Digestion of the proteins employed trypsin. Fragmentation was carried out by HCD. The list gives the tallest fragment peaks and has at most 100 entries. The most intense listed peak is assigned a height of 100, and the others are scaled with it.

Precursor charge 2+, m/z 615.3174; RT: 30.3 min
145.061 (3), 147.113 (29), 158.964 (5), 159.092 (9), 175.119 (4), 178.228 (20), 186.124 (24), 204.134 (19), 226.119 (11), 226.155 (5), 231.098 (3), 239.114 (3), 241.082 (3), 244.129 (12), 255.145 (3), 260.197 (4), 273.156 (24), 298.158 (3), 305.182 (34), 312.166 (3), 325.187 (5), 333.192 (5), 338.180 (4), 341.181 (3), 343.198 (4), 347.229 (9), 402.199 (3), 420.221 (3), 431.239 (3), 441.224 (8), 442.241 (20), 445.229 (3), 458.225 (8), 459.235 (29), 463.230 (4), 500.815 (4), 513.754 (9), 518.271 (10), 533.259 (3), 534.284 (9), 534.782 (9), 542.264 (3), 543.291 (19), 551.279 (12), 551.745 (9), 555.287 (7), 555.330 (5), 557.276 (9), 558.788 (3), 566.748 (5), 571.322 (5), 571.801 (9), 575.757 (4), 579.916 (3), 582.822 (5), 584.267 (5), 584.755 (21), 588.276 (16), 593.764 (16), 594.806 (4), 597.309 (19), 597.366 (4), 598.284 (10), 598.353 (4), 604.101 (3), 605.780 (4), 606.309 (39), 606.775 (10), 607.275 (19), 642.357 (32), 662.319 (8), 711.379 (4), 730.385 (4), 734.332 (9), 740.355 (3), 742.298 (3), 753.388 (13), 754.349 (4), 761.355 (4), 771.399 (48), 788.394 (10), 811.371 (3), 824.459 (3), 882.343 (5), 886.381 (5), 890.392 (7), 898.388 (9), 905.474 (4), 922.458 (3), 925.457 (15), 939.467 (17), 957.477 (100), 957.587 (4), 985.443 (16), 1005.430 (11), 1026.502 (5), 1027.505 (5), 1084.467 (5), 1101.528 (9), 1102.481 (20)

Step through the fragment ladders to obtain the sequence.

The precursor ion at m/z 615.3174 carries charge 2+, so its neutral mass is 1228.620 Da.

Beginning at water plus a proton (19.018), read the y ions from the C-terminus:
y1 147.113: +128.095 = K
y2 204.134: +57.021 = G
y3 305.182: +101.048 = T
y4 442.241: +137.059 = H
y5 555.330: +113.089 = L/I
y6 642.357: +87.027 = S
y7 771.399: +129.042 = E
y8 957.477: +186.078 = W
Taking the last y ion from MH+ leaves 272.15 = an unresolved gap

b series, read from the N-terminus, starting from a proton (1.007):
b2 145.061: +144.054 = a mass that would fit G + S
b3 273.156: +128.095 = K
b4 459.235: +186.079 = W
b5 588.276: +129.041 = E
b7 788.394: +200.118 = a mass that would fit L/I + S, or T + V
b8 925.457: +137.063 = H
b9 1026.502: +101.045 = T
What remains between the final b ion and the whole peptide (MH+, less water)? 185.11 = a mass that would fit G + K

Putting the steps together: <gap 144.054>KWESLHTGK. This is not a full sequence. L stands for leucine or isoleucine, which have the same mass.

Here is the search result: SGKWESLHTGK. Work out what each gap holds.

The gap of 144.054 is SG, calculated 144.053.
Total: 1228.620 Da calculated, 1228.620 Da from the precursor.

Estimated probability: 0.99
Fragment matches:
145.061 b2
147.113 y1
159.092 imm. W
186.124 y2-H2O
204.134 y2
239.114 internal-HT
255.145 b3-H2O
273.156 b3
305.182 y3
338.180 internal-SLH
431.239 a4
441.224 b4-H2O
442.241 y4
459.235 b4
463.230 b8++
513.754 b9++
533.259 b10-H2O++
534.284 y9-H2O++
534.782 y9-NH3++
542.264 b10++
543.291 y9++
555.330 y5
571.801 y10++
588.276 b5
606.309 prec-H2O++
642.357 y6
753.388 y7-H2O
771.399 y7
788.394 b7
925.457 b8
939.467 y8-H2O
957.477 y8
1026.502 b9
1027.505 b9 isotope